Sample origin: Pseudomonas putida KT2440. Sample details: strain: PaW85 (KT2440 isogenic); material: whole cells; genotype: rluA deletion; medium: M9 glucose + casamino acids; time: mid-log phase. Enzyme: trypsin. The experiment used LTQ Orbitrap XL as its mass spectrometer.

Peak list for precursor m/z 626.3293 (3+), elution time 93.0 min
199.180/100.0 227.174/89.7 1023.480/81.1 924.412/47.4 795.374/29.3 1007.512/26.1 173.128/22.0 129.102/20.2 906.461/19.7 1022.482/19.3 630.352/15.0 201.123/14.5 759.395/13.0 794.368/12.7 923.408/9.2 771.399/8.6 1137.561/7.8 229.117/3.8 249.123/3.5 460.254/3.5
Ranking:
1) SLKEGQQVTFEAVQGQK (prob. 0.90)
Molecular formula: C81H133N23O28
Calculated monoisotopic mass: 1875.9690 Da
Intensity explained: 26%
Backbone bonds with an ion: 7 of 16
From protein: Cold-shock protein (BGP82_21520, A0A179QZD1)
Location: 43-59
Taxon: Pseudomonas putida
Order taken from the database: S1-L2, K3-Q7, A12-V13, Q14-K17
Fragment ions:
129.102  y1-H2O
173.128  a2
201.123  b2
460.254  y4
630.352  y6
759.395  y7
771.399  b7
906.461  y8
1007.512  y9